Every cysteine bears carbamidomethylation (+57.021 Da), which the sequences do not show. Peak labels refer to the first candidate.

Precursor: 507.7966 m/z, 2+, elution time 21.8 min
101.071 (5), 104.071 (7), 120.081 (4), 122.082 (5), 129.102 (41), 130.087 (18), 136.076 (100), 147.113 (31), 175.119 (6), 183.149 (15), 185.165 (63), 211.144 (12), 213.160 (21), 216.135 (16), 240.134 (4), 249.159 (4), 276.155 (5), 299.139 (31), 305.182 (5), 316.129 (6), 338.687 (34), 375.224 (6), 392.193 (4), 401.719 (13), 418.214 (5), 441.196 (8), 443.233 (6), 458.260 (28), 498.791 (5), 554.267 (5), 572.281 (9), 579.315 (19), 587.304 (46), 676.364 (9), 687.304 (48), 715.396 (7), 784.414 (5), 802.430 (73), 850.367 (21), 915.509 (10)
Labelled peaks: 129.10 y1-H2O, 130.09 y1-NH3, 147.11 y1, 185.17 a2, 213.16 b2, 216.14 internal SK, 276.16 y2, 375.22 y3, 401.72 y7^2, 441.20 internal PDVE, 458.26 y8^2, 498.79 parent-H2O^2, 587.30 y5, 715.40 y6, 784.41 y7-H2O, 802.43 y7, 915.51 y8
Proposed peptide: VLSKPDVEK
How sure: almost certain, 99%
Modified residues: none | Molecular formula: C45H79N11O15 | Calculated mass: 1013.5757 Da | Mass error: +2.9 ppm | Intensity explained: 52% | Backbone bonds with an ion: 7 of 8 | Species: Marchantia polymorpha | Precursor neutral mass: 1013.579 Da

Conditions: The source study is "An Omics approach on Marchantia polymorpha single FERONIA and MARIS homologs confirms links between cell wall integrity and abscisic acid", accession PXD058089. This one is from Marchantia polymorpha. Sample details: run type: fraction series; material: thallus with rhizoids; pooled conditions: Tak-1, Tak-2, Mpfer-1, Mpmri-1; extract: strong cation exchange fractionation; fraction: SCX fraction 6. Proteolysis was carried out with trypsin. The spectra come from Q Exactive Plus, and fragmentation was by HCD.